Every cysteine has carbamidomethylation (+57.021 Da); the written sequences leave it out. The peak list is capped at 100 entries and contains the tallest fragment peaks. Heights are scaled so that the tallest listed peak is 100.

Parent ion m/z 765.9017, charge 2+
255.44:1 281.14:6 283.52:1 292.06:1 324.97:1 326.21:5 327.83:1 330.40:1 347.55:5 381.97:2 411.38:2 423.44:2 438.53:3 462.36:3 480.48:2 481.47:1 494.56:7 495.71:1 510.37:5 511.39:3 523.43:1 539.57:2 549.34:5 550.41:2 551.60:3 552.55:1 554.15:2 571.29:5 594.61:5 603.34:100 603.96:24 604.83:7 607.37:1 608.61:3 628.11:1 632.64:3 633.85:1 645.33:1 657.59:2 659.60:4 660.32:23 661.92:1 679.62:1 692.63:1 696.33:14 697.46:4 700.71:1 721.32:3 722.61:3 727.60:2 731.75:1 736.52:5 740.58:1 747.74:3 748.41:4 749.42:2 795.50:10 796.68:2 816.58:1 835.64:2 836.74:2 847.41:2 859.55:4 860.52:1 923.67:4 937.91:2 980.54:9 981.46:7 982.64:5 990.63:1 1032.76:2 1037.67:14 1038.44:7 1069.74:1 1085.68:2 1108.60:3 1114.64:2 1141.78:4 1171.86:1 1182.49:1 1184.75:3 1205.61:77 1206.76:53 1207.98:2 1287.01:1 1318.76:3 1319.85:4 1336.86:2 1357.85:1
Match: VIIPAGGQVM(ox)SDTAR, probability 0.99
Modified residues: oxidation on M10 | Error: +1.1 ppm | Bonds covered: 11 of 14 | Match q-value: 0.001 | From protein: Secreted protein (SLIV_23230, A0ABN4DXZ7) | Observed mass: 1529.789 Da
Explained peaks:
y12^2: 603.34
y12: 1205.61
y12 13C: 1206.76
y13^2: 660.32
y10: 1037.67
y6: 696.33
y7: 795.50
y9: 980.54
b5: 494.56
y9 13C: 981.46
b8: 736.52
y5: 549.34
b3: 326.21
y8: 923.67
y6 13C: 697.46
b6: 551.60
y13: 1318.76
y4: 462.36
b12: 1184.75
y11: 1108.60
b7: 608.61
y5 13C: 550.41
y7 13C: 796.68
b5 13C: 495.71
b6 13C: 552.55

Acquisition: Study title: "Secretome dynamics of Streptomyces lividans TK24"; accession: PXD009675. organism=Streptomyces lividans TK24. Conditions of this sample: strain: TK24; material: culture supernatant (secretome); medium: minimal medium; time: late-log exponential phase; method: in-solution digestion. Proteolytic enzyme: trypsin. Fragmentation mode: CID. The fragment scans are low resolution (about ±0.5 m/z).